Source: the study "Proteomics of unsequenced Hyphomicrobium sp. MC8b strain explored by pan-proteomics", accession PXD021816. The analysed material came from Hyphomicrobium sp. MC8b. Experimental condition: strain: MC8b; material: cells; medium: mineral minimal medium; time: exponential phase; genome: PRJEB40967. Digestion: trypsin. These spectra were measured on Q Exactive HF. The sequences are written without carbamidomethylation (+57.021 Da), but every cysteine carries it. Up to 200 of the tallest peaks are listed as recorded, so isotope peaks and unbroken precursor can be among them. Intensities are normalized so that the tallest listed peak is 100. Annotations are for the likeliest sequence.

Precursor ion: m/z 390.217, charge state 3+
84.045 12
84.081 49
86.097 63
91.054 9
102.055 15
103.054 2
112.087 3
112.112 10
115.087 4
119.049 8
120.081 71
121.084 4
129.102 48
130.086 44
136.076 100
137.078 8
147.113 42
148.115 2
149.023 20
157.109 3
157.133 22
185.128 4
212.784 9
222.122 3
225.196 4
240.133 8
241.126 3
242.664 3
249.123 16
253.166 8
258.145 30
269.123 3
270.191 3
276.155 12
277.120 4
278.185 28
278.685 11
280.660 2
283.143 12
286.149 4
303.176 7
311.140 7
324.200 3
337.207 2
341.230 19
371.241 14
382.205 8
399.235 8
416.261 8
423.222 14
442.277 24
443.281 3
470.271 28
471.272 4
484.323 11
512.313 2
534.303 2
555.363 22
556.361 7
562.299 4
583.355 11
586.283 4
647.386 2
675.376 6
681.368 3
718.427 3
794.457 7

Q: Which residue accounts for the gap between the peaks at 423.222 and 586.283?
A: Spacing 163.061 -> tyrosine (Y), residue mass 163.063.

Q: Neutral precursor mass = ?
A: From (m/z − 1.00728) × 3 we get 1167.629 Da.

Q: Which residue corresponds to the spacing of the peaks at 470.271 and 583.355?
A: Gap of 113.084 observed, consistent with residue mass 113.084 for leucine or isoleucine (L/I).

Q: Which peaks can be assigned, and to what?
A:
- y1, 147.113
- y2, 276.155
- y3, 423.222
- y4, 586.283
- b2, 185.128
- b3, 341.230
- b4, 470.271
- b5, 583.355
- y1-H2O, 129.102
- y1-NH3, 130.086
- y2-H2O, 258.145
- b3-NH3, 324.200
- a2, 157.133
- a4, 442.277
- a5, 555.363
- int(FE-CO), 249.123
- int(LR), 270.191
- int(FE), 277.120
- int(YF-CO), 283.143
- int(RE), 286.149
- int(YF), 311.140
- int(LRE), 399.235
- int(RELY), 562.299
- imm(E-H2O), 84.045
- imm(K-NH3), 84.081
- imm(L/I), 86.097
- imm(E), 102.055
- imm(R-NH3), 112.087
- imm(F), 120.081
- imm(Y), 136.076
- imm(F) iso1, 121.084
- imm(Y) iso1, 137.078
- y1 iso1, 148.115
- a4 iso1, 443.281
- b4 iso1, 471.272

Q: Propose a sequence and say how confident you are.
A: ALRELYFEK - secure

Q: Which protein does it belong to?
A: Parvulin-like PPIase (HYPDE_39098, N0B7A6, Hyphomicrobium denitrificans), residues 145 to 153.

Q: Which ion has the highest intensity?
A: The peak at m/z 136.076 belongs to imm(Y), i.e. the immonium ion of tyrosine.

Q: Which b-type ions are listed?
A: b2, b3, b4 and b5.